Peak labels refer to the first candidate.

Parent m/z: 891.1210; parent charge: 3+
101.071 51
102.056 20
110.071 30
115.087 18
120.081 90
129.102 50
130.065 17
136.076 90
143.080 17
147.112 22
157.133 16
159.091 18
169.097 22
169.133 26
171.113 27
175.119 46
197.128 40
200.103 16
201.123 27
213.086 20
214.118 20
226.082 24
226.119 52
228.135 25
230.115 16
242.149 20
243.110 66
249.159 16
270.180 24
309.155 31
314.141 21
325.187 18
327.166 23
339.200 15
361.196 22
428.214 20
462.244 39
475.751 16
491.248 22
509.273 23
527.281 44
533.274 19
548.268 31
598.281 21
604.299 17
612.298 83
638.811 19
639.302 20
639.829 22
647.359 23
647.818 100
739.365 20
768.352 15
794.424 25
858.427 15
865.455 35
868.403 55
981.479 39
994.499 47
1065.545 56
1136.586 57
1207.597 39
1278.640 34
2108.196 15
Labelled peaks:
imm F 120.081
y_9 1136.586
y_8 1065.545
b_8 868.403
imm Q 101.071
y_7 994.499
y_1 175.119
b_5 527.281
b_2 197.128
y_3 462.244
b_9 981.479
y_6 865.455
y_11 1278.640
internal-PQT-18 309.155
a_2 169.133
y_5 794.424
y_4 647.359
internal-PQT 327.166
b_5-18 509.273
y_11(2+) 639.829
y_2 361.196
internal-NQA 314.141
internal-PQTT 428.214
internal-AVA 242.149
imm E 102.056
internal-AAA 214.118
b_7 739.365
y_8(2+) 533.274
b_3 325.187
imm W 159.091
Putative IDs:
1. VPQTTPDEINQAVAAAAEAFK(cam)TWR, 0.55
2. PVQTTPDEINQAVAAAAEAFK(cam)TWR, 0.35
The peaks leave doubt about the order of one residue pair.

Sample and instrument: Protein cleavage by trypsin. Data were collected with HCD fragmentation on Q Exactive.